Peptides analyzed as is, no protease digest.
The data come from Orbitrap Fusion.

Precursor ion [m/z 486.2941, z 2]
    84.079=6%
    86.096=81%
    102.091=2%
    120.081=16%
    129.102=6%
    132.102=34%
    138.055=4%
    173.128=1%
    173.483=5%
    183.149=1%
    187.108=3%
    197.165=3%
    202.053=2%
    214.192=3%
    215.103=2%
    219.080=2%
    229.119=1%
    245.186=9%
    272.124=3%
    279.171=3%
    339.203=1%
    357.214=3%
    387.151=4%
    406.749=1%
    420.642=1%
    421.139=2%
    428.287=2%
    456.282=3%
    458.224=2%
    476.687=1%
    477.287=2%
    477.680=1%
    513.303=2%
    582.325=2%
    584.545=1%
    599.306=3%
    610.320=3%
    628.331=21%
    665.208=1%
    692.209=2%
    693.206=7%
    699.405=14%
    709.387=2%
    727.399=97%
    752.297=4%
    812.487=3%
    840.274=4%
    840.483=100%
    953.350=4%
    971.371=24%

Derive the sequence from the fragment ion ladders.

The precursor at m/z 486.2941, charge 2+, has a neutral mass of 970.574 Da.

With a proton (1.007) as the starting point, the b ladder from the N-terminus reads:
b? 357.214: +356.207 = a gap that this step does not resolve
b? 456.282: +99.068 = V
b? 513.303: +57.021 = G
b? 628.331: +115.028 = D
b? 727.399: +99.068 = V
b? 840.483: +113.084 = L/I
From the final b ion to the full peptide (MH+, water subtracted): 113.09 = L/I

Putting the steps together: [356.207]VGDVLL. This is not a full sequence. L is written for L/I.

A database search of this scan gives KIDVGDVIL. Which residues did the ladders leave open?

356.207: KID, 356.206 by calculation
Its calculated mass is 970.570 Da, and the precursor gives 970.574.

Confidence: near certain
Ions assigned:
- y1, 132.102
- y2, 245.186
- b3, 357.214
- b4, 456.282
- b5, 513.303
- b6, 628.331
- b7, 727.399
- b8, 840.483
- b3-H2O, 339.203
- b6-H2O, 610.320
- b7-H2O, 709.387
- a2, 214.192
- a4, 428.287
- a7, 699.405
- a8, 812.487
- prec-H2O²⁺, 477.287
- internal-DV-CO, 187.108
- internal-DV, 215.103
- internal-ID, 229.119
- internal-DVG, 272.124
- internal-DVGD, 387.151
- immonium L/I, 86.096